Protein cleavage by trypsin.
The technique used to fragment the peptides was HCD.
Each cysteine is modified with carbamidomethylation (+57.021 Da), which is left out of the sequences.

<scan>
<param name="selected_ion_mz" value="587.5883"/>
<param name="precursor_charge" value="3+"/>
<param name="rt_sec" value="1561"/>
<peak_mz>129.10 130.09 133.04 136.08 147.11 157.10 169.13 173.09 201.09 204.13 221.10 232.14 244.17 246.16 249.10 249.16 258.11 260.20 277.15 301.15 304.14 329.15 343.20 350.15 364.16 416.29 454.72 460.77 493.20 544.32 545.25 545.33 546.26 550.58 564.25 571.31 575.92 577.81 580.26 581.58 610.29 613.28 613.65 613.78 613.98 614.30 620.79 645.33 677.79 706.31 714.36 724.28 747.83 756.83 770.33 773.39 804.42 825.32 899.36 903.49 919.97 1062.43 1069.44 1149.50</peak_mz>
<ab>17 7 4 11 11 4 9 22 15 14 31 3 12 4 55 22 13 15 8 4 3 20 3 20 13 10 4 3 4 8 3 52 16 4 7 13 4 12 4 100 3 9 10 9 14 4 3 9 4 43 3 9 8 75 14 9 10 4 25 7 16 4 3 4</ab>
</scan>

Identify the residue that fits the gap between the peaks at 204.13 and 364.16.
The peaks are 160.03 apart, matching cysteine (C) with carbamidomethylation with residue mass 160.03.

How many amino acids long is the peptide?
15 residues.

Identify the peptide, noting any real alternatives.
[Gln->pyro-Glu]-QHTGERPFTCAECGK
Estimated probability: 99%

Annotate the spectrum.
parent-H2O+++ = 581.58 | y13++ = 756.83 | b2 = 249.10 | y12++ = 706.31 | a2 = 221.10 | internal-AE-CO = 173.09 | b3 = 350.15 | y1-H2O = 129.10 | internal-AE = 201.09 | y2 = 204.13 | y3 = 364.16 | y1 = 147.11 | y10++ isotope = 613.78 | y10++ = 613.28 | y6 = 724.28 | y13-H2O++ = 747.83 | y5 = 564.25 | y1-NH3 = 130.09 | imm(C(cam)) = 133.04 | y7 = 825.32 | y11++ = 677.79 | y14+++ = 550.58 | y9 = 1069.44